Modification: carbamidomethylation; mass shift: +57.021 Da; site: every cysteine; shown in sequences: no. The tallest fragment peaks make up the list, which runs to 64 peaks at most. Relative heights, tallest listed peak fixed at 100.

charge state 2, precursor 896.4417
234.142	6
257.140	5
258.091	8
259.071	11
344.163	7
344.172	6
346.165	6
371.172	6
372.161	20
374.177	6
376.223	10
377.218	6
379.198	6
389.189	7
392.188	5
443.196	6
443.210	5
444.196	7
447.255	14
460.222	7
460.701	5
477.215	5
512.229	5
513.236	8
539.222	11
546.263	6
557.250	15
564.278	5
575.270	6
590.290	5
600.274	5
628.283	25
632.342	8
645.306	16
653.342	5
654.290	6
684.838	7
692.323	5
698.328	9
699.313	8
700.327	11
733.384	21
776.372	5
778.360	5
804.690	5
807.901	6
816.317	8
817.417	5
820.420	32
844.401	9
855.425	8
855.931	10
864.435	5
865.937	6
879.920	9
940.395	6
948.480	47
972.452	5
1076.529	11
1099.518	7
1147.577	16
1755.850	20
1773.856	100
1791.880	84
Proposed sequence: QM(ox)IANAAQQSTGQAAASK [secure]
Calculated mass: 1790.8581 Da | Precursor mass error: +6.0 ppm | Share of listed intensity explained: 51% | Backbone bonds with an ion: 11 of 17 | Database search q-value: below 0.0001 | Taxon: Schizosaccharomyces pombe | Observed mass: 1790.869 Da | Order not shown by the fragments: Q1-I3, N5-A6, G12-Q13, S17-K18
Fragment assignments: 234.142 = y2+, 258.091 = b2-H2O+, 259.071 = b2-NH3+, 371.172 = b3-H2O+, 372.161 = b3-NH3+, 376.223 = y4+, 389.189 = b3+, 443.196 = b4-NH3+, 447.255 = y5+, 460.222 = b4+, 628.283 = b6-NH3+, 632.342 = y7+, 645.306 = b6+, 698.328 = b7-H2O+, 699.313 = b7-NH3+, 733.384 = y8+, 820.420 = y9+, 844.401 = b8+, 864.435 = p-CH4SO++, 948.480 = y10+, 972.452 = b9+, 1076.529 = y11+, 1147.577 = y12+, 1791.880 = p+

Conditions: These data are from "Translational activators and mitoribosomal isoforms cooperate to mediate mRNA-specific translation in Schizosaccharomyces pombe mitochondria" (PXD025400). The origin of the sample is Schizosaccharomyces pombe 927. Conditions of this sample: material: mitochondria; extract: anti-cMyc immunoprecipitate. Enzyme used for proteolysis: trypsin. The peptides were measured on timsTOF Pro.